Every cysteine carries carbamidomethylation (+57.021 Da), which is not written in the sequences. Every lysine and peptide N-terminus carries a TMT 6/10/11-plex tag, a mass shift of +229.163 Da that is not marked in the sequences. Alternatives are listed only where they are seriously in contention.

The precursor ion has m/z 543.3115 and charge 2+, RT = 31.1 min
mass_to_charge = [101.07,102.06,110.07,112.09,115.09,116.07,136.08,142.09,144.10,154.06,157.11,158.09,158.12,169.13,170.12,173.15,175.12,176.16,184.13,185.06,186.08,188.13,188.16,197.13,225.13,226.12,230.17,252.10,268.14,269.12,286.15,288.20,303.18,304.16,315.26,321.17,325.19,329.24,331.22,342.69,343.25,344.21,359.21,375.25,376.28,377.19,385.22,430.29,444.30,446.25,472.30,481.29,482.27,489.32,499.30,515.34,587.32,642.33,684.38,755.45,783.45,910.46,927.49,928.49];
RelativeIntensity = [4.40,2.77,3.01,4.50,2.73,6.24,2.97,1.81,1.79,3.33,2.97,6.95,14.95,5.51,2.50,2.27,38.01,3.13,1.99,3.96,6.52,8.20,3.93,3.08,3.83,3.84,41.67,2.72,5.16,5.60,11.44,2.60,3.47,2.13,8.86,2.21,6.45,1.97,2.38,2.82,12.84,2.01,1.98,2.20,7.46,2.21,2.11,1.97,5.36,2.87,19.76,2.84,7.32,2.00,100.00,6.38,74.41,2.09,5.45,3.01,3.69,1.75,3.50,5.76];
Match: LEDPVQR
ID confidence: almost certain, 99%
Calculated monoisotopic mass: 1084.6080 Da
Precursor mass error: +0.4 ppm
Share of listed intensity explained: 72%
Cleavages seen: 6 of 6
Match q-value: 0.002
Residues the ladder does not order: none
Fragment assignments: 499.30 [y4+], 587.32 [b3+], 230.17 [intact tag], 175.12 [y1+], 472.30 [b2+], 343.25 [b1+], 286.15 [y2-NH3+], 315.26 [a1+], 482.27 [y4-NH3+], 158.09 [y1-NH3+], 325.19 [internal-PVQ], 169.13 [internal-PV-CO], 684.38 [b4+], 444.30 [a2+], 112.09 [imm(R-NH3)], 101.07 [imm(Q)], 783.45 [b5+], 303.18 [y2+], 197.13 [internal-PV], 755.45 [a5+], 157.11 [y1-H2O+], 481.29 [y4-H2O+], 102.06 [imm(E)], 385.22 [y3-NH3+]

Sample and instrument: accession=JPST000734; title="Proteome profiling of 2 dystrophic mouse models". This sample is of Mus musculus origin. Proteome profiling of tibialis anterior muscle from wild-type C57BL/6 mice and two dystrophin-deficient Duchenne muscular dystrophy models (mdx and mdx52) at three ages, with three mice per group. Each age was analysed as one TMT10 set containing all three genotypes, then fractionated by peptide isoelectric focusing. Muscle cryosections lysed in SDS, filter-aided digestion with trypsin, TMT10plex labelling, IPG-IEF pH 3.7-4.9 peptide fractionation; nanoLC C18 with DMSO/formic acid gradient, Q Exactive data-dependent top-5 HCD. Recorded for this sample: strain: C57BL/6 background; material: tibialis anterior muscle; health: mixed: healthy and Duchenne muscular dystrophy models; time: 16 weeks of age; multiplexed genotypes: wild type, mdx, mdx52 (3 mice each); fraction: IEF fraction 33. Proteins were digested with trypsin. Acquisition: HCD on Q Exactive.